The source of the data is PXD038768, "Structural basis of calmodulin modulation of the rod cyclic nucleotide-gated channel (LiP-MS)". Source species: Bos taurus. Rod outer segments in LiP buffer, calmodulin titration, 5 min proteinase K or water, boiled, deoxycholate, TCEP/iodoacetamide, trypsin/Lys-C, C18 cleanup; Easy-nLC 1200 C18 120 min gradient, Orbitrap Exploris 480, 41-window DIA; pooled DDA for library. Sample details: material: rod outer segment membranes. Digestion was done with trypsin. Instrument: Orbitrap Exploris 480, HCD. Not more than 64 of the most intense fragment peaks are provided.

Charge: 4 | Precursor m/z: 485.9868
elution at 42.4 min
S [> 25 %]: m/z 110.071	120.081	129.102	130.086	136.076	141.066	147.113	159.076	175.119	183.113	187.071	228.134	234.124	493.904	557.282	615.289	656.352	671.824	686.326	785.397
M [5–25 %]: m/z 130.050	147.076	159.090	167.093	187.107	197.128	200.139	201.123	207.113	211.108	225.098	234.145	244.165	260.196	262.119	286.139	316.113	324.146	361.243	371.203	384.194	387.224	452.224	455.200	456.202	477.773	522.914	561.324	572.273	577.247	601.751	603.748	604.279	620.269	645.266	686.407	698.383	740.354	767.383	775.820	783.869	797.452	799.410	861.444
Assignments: [(110.07, "imm(H)"), (120.08, "imm(F)"), (129.10, "y1-18"), (130.09, "y1-17"), (136.08, "imm(Y)"), (147.11, "y1"), (200.14, "a2"), (211.11, "b2-17"), (228.13, "b2"), (260.20, "y2"), (361.24, "y3"), (493.90, "y12^3+"), (522.91, "y13^3+"), (561.32, "y5"), (671.82, "y11^2+"), (698.38, "y6"), (740.35, "y12^2+"), (783.87, "y13^2+"), (861.44, "y7")]
Shortlist:
- LNFSHGTH[+57.0215]EYHAETIK (60%)
- LNFSHGTHE[+57.0215]YHAETIK (5%)